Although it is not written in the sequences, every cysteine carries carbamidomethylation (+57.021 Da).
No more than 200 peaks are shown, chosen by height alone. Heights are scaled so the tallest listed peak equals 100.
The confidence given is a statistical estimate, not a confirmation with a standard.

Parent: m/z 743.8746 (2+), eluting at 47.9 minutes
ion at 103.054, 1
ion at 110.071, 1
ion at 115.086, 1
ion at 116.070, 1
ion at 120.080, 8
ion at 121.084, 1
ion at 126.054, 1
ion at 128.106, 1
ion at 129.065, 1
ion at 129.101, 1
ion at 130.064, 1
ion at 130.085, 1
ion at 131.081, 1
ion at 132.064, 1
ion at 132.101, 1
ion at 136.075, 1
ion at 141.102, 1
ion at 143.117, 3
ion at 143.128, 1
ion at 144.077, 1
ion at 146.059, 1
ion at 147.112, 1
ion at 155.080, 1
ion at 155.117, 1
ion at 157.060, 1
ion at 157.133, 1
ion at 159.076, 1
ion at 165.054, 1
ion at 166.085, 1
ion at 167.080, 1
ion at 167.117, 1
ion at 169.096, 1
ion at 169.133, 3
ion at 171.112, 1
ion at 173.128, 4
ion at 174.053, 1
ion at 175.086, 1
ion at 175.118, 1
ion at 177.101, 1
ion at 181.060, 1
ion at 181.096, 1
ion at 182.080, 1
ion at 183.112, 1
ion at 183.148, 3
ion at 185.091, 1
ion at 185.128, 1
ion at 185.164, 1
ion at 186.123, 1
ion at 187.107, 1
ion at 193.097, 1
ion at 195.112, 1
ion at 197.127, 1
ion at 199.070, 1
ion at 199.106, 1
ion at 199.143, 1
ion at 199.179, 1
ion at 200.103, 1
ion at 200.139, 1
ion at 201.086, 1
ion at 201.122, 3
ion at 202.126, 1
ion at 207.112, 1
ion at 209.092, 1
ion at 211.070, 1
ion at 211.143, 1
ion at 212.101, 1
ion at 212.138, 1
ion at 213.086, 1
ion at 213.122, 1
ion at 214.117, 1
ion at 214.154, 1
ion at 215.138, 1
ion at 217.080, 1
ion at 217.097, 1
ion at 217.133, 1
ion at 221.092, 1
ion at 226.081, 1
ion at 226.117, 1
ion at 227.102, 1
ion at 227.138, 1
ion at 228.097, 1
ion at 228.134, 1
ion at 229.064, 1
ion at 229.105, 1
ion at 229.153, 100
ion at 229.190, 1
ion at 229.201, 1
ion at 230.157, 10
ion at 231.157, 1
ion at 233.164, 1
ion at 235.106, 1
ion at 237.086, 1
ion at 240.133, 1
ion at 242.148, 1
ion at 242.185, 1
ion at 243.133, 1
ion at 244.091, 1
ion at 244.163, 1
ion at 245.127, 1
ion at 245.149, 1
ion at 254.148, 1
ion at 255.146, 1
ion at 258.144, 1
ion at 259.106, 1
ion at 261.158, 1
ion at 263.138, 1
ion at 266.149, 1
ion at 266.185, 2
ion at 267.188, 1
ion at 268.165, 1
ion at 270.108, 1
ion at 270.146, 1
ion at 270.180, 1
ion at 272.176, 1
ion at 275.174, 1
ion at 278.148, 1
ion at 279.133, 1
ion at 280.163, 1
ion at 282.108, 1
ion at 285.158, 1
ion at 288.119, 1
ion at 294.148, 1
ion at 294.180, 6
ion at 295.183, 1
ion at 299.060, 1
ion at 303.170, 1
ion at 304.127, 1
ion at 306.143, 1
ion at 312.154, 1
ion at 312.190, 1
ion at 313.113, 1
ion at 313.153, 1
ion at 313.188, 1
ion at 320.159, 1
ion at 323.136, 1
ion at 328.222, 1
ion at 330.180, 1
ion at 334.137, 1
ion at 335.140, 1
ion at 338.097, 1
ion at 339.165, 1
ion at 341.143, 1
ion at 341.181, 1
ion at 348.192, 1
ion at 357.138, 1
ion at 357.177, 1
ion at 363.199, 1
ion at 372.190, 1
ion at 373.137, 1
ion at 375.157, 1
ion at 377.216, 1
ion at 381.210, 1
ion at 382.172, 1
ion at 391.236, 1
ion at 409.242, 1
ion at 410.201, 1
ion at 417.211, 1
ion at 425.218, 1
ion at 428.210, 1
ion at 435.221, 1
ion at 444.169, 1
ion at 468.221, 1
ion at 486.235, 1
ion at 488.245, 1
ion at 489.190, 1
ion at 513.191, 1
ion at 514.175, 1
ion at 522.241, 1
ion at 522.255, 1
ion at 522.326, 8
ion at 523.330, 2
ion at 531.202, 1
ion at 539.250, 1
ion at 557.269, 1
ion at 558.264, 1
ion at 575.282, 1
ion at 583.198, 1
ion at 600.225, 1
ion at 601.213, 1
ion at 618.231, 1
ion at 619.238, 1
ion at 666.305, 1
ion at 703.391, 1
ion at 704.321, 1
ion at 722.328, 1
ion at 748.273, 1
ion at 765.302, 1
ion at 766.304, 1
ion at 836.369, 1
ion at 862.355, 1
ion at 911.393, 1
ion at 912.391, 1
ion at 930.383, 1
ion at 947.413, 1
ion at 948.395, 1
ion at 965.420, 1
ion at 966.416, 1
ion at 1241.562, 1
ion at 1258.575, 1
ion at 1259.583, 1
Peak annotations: imm F at 120.080, imm F 13C at 121.084, int(SA-CO) at 131.081, y1 at 132.101, int(SA) at 159.076, int(PP-CO) at 167.117, int(PV-CO) at 169.133, a2 at 173.128, b2-H2O at 183.112, int(PP) at 195.112, int(PV) at 197.127, int(EP-CO) at 199.106, int(AE) at 201.086, b2 at 201.122, b2 13C at 202.126, int(FS-CO) at 207.112, int(EP-H2O) at 209.092, y2-H2O at 211.143, int(FS-H2O) at 217.097, int(EN-H2O) at 226.081, int(EP) at 227.102, y2 at 229.153, y2 13C at 230.157, int(LF-CO) at 233.164, int(FS) at 235.106, int(EN) at 244.091, int(LF) at 261.158, int(SAE-H2O) at 270.108, int(SAE) at 288.119, int(PPV) at 294.180, int(PPV) 13C at 295.183, int(NEP-H2O) at 323.136, y3 at 328.222, b3-H2O at 330.180, int(NEP) at 341.143, b3 at 348.192, int(ENE) at 373.137, int(PPVP) at 391.236, b4-H2O at 417.211, b4 at 435.221, int(AENE) at 444.169, b5 at 522.255, y5 at 522.326, y5 13C at 523.330, b6-H2O at 575.282, b7-H2O at 704.321, b7 at 722.328, b8 at 836.369, b9-H2O at 947.413, b9-NH3 at 948.395, b9 at 965.420, b9 13C at 966.416, b12-NH3 at 1241.562, b12 at 1258.575, b12 13C at 1259.583
Peptide matches:
1) SLFSSAENEPPVPL (confidence 60%)

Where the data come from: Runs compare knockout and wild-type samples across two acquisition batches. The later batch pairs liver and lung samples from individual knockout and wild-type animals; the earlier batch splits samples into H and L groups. The protease here was trypsin. Ion dissociation was performed by HCD.